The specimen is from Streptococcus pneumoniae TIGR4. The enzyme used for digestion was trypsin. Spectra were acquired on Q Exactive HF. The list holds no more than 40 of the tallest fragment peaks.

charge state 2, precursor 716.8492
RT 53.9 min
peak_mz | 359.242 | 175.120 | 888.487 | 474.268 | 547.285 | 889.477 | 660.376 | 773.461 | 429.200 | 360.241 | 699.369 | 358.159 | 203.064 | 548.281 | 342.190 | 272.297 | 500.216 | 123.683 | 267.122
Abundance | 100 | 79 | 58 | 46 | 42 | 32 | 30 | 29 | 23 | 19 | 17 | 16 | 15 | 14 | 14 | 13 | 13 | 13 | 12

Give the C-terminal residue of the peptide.
R, that is, arginine.

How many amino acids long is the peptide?
13 amino acid residues.

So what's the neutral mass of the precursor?
1431.684 Da [(m/z − 1.00728) × 2].

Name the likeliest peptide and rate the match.
#1 SDDNIDLISTPSR: confident

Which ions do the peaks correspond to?
- 175.120: y1
- 203.064: b2
- 547.285: y5
- 660.376: y6
- 773.461: y7
- 888.487: y8

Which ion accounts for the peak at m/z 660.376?
m/z 660.376 is labelled y6, which refers to the last 6 residues (ISTPSR), charge 1+.

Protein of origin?
DUF4097 domain-containing protein (SP_0098, A0A0H2UMY5), residues 290 to 302.